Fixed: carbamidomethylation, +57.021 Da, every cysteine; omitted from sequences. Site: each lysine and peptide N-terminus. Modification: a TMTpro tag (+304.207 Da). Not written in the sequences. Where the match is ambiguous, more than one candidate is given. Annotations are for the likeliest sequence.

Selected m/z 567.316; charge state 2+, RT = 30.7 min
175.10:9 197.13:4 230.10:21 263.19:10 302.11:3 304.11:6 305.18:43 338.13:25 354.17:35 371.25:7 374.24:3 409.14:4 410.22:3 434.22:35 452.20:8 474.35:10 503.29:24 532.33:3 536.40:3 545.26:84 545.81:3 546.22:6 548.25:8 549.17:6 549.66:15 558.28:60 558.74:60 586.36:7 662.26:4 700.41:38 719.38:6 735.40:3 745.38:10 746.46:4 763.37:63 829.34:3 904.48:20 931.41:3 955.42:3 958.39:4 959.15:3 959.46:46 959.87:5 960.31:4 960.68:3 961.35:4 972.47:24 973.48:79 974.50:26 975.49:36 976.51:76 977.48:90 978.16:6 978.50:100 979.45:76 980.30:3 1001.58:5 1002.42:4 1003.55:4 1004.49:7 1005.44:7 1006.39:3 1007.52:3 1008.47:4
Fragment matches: [(175.10, "y1+"), (371.25, "y3+"), (586.36, "y6+"), (700.41, "y7+"), (434.22, "b1+"), (548.25, "b2+"), (662.26, "b4+"), (763.37, "b5+"), (959.46, "b7+"), (745.38, "b5-H2O+"), (735.40, "a5+"), (558.28, "precursor-H2O++")]
Putative peptide: ENGGTPVR - 0.99
Chemical formula: C41[13C]7H81N13[15N]2O16
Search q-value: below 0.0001
Species: Streptomyces formicae
Stretches of unproven order: P6-V7

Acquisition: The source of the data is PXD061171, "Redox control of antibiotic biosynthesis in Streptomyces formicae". Taxon: Streptomyces formicae. Proteins were digested with trypsin. Instrument = Orbitrap Eclipse; fragmentation = CID. The fragment scans are low resolution (about ±0.5 m/z).